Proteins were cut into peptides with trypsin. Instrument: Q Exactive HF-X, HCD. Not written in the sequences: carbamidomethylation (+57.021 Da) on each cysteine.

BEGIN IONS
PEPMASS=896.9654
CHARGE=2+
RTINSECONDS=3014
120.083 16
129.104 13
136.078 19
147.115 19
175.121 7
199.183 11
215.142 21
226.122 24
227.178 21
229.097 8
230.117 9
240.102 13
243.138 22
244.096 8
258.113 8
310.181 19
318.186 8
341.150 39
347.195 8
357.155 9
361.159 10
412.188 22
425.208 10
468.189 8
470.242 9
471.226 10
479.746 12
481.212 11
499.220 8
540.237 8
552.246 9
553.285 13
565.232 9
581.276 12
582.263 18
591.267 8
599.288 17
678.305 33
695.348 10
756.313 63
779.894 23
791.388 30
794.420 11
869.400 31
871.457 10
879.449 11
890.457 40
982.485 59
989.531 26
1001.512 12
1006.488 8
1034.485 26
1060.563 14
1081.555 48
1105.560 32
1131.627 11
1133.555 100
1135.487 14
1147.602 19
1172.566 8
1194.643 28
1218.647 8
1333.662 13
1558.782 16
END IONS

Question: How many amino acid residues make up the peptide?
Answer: Length: 15 residues.

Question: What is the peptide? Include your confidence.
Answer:
1) IENNQLVLISEDDYK | firm, 99%

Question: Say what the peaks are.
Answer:
756.31,y6+
982.49,y8+
1081.56,y9+
869.40,y7+
1194.64,y10+
243.14,b2+
215.14,a2+
147.12,y1+
310.18,y2+
136.08,immonium Y
582.26,b5-NH3+
599.29,b5+
129.10,y1-H2O+
581.28,b5-H2O+
794.42,b7-NH3+
425.21,y3+
471.23,b4+
695.35,b6-NH3+
470.24,int(NNQL)
357.16,int(NNQ)
540.24,y4+